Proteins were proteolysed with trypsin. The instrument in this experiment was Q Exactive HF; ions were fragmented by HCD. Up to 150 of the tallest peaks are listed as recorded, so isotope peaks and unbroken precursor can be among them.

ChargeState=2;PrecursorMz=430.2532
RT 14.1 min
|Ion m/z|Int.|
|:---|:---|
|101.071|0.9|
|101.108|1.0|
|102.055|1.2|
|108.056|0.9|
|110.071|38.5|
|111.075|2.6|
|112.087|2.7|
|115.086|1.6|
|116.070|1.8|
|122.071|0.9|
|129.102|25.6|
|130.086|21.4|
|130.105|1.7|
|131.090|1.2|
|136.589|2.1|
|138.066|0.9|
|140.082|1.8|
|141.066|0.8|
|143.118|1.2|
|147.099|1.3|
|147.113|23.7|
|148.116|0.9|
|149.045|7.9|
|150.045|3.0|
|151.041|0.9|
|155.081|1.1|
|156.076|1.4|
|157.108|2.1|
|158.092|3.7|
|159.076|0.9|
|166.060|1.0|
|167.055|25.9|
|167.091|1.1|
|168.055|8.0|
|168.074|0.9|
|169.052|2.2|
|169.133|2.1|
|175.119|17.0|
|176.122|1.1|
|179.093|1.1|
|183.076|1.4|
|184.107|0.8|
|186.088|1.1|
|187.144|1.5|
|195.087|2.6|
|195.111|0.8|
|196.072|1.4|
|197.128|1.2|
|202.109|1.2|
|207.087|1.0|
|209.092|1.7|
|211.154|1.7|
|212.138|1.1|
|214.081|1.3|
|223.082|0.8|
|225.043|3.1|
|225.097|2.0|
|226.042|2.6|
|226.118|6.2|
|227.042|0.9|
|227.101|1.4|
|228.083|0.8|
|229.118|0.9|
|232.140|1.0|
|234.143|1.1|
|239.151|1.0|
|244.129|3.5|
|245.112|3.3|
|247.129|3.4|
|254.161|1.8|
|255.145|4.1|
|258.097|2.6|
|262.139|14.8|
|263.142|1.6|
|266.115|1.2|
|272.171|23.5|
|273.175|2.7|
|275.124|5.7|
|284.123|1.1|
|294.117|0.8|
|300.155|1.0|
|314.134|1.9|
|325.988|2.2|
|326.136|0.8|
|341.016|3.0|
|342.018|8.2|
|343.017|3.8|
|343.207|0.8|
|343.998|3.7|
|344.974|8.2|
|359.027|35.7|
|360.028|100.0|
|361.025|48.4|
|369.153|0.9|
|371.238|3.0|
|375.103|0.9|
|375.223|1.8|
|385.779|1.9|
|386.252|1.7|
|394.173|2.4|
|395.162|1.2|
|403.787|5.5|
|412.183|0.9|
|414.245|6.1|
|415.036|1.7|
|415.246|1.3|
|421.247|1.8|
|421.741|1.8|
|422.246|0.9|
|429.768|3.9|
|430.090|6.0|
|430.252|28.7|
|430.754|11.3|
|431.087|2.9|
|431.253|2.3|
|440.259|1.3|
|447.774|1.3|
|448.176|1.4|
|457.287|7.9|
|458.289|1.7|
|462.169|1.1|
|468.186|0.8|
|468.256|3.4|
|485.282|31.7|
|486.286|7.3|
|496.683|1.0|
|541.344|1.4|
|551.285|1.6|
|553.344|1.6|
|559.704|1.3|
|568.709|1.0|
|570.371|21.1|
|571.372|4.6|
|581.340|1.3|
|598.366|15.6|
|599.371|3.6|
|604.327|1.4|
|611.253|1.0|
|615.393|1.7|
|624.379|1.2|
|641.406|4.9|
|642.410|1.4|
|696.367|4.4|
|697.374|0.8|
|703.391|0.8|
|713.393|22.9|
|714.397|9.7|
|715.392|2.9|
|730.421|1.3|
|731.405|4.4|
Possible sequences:
1. RVSAALDK: 99%
Modified residues: none
Precursor error: -0.5 ppm
Order not fixed by the main ion series: none
Assigned peaks: 147.113: y1, 262.139: y2, 375.223: y3, 604.327: y6, 703.391: y7, 343.207: b3, 414.245: b4, 485.282: b5, 598.366: b6, 713.393: b7, 129.102: y1-H2O, 130.086: y1-NH3, 244.129: y2-H2O, 245.112: y2-NH3, 239.151: b2-NH3, 468.256: b5-NH3, 234.143: b5-H2O 2+, 581.340: b6-NH3, 696.367: b7-NH3, 386.252: a4, 457.287: a5, 570.371: a6, 421.247: precursor-H2O 2+, 421.741: precursor-NH3 2+, 430.252: precursor 2+, 300.155: int ALD, 101.108: immonium K, 112.087: immonium R-NH3, 130.105: y1-H2O isotope, 131.090: y1-NH3 isotope, 148.116: y1 isotope, 263.142: y2 isotope, 415.246: b4 isotope, 422.246: precursor-NH3 2+ isotope, 430.754: precursor 2+ isotope, 431.253: precursor 2+ 2nd isotope, 458.289: a5 isotope, 486.286: b5 isotope, 571.372: a6 isotope, 599.371: b6 isotope, 697.374: b7-NH3 isotope, 714.397: b7 isotope